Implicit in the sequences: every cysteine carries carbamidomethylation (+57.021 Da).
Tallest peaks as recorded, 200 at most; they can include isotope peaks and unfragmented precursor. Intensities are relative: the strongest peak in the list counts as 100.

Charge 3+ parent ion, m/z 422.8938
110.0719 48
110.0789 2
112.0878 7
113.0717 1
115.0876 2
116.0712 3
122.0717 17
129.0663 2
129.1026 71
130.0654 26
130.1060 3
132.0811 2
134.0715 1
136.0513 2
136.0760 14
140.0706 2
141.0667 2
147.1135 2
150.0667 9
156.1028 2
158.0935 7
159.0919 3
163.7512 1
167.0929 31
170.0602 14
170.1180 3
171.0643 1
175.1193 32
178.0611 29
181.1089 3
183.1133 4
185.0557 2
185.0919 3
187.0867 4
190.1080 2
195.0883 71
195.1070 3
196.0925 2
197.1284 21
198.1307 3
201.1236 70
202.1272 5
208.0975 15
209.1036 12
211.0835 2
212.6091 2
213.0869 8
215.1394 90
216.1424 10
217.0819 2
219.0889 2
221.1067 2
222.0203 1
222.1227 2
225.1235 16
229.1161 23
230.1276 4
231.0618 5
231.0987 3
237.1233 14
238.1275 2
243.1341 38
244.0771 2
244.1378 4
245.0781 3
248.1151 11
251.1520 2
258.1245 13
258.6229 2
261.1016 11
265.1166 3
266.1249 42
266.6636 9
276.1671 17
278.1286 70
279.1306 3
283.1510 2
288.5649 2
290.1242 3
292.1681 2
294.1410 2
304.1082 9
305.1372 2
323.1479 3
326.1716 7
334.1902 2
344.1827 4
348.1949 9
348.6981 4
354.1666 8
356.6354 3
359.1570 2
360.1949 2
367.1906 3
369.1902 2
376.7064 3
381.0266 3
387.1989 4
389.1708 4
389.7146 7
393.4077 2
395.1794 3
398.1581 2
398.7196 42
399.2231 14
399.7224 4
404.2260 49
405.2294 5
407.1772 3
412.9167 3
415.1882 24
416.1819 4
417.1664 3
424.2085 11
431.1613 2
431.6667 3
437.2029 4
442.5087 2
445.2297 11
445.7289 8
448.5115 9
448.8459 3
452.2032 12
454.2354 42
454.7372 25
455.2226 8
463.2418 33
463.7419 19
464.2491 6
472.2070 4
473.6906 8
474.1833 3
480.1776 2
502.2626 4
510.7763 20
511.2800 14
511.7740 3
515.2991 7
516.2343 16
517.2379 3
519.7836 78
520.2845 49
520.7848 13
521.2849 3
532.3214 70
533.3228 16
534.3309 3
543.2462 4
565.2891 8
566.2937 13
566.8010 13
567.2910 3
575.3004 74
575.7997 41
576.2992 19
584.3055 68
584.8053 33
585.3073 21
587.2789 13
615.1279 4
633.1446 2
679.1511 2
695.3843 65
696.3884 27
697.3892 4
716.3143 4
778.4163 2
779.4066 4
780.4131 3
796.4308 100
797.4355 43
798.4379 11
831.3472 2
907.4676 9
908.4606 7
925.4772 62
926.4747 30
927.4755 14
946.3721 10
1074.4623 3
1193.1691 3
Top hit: VELETYKQTR
Estimated confidence: 99%
Modifications: none; Calculated mass: 1265.6616 Da; Backbone bonds with an ion: 9 of 9; Stretches of unproven order: none
Marked peaks:
796.43,y6
215.14,internal EL-CO
519.78,y8²⁺
575.30,y9-H2O²⁺
201.12,a2
532.32,y4
584.31,y9²⁺
695.38,y5
925.48,y7
404.23,y3
520.28,y8²⁺ isotope
797.44,y6 isotope
398.72,y6²⁺
454.24,y7-H2O²⁺
575.80,y9-H2O²⁺ isotope
243.13,internal EL
584.81,y9²⁺ isotope
463.24,y7²⁺
175.12,y1
926.47,y7 isotope
696.39,y5 isotope
454.74,y7-H2O²⁺ isotope
229.12,b2
585.31,y9²⁺ 2nd isotope
510.78,y8-H2O²⁺
463.74,y7²⁺ isotope
576.30,y9-H2O²⁺ 2nd isotope
276.17,y2
533.32,y4 isotope
225.12,internal EL-H2O
136.08,imm. Y
511.28,y8-H2O²⁺ isotope
927.48,y7 2nd isotope
237.12,internal TY-CO
399.22,y6²⁺ isotope
520.78,y8²⁺ 2nd isotope
798.44,y6 2nd isotope
216.14,internal EL-CO isotope
907.47,y7-H2O
266.66,y4²⁺
348.19,y5²⁺
213.09,internal ET-H2O
515.30,y4-NH3
389.71,y6-H2O²⁺
326.17,internal LET-H2O
112.09,imm. R-NH3
158.09,y1-NH3
405.23,y3 isotope
202.13,a2 isotope
697.39,y5 2nd isotope
244.14,internal EL isotope
344.18,internal LET
387.20,y3-NH3
779.41,y6-NH3
399.72,y6²⁺ 2nd isotope
348.70,y5²⁺ isotope
265.12,internal TY
780.41,y6-NH3 isotope
231.10,internal ET
521.28,y8²⁺ 3rd isotope
534.33,y4 2nd isotope
292.17,internal YK
778.42,y6-H2O
238.13,internal TY-CO isotope

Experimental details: Species of origin: Homo sapiens. The sample was digested using trypsin. Ions fragmented via HCD.